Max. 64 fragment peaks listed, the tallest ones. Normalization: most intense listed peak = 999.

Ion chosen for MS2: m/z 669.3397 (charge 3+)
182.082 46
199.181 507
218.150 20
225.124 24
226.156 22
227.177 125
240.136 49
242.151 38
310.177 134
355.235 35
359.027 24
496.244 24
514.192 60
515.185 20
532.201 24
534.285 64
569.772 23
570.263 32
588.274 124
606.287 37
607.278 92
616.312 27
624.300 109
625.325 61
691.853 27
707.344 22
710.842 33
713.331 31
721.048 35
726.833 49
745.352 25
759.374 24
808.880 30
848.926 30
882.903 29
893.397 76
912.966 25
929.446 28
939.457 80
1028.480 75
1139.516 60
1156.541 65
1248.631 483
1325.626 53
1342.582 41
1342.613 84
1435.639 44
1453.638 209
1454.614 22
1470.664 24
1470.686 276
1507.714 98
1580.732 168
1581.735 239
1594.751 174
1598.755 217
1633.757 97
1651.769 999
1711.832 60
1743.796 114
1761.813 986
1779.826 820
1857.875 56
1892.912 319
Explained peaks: 182.08 -> y1, 310.18 -> y2, 496.24 -> y4, 624.30 -> y5, 893.40 -> y8, 1248.63 -> y11, 710.84 -> y13²⁺, 1507.71 -> y14, 1594.75 -> y15, 1651.77 -> y16, 1779.83 -> y17, 1892.91 -> y18, 227.18 -> b2, 355.24 -> b3, 691.85 -> b14²⁺, 848.93 -> b17²⁺, 912.97 -> b18²⁺, 606.29 -> y5-H2O, 607.28 -> y5-NH3, 616.31 -> y11-NH3²⁺, 745.35 -> y14-H2O²⁺, 1633.76 -> y16-H2O, 1761.81 -> y17-H2O, 625.33 -> b7-H2O, 199.18 -> a2, 242.15 -> int LQ
Candidate sequences:
#1 LLQGSSGDKRAPGDQGEKY [almost certain]
Chemical formula: C84H136N26O31
Mass error: +5.4 ppm
Explained intensity: 67%
Stretches of unproven order: G7-D8, K9-A11, P12-D14, G16-E17

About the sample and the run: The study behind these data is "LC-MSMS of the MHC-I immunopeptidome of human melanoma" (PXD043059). The sample comes from Homo sapiens. Experimental condition: extract: MHC class I immunoprecipitated peptides. These peptides were analyzed without prior protease digestion. Acquisition was done on orbitrap.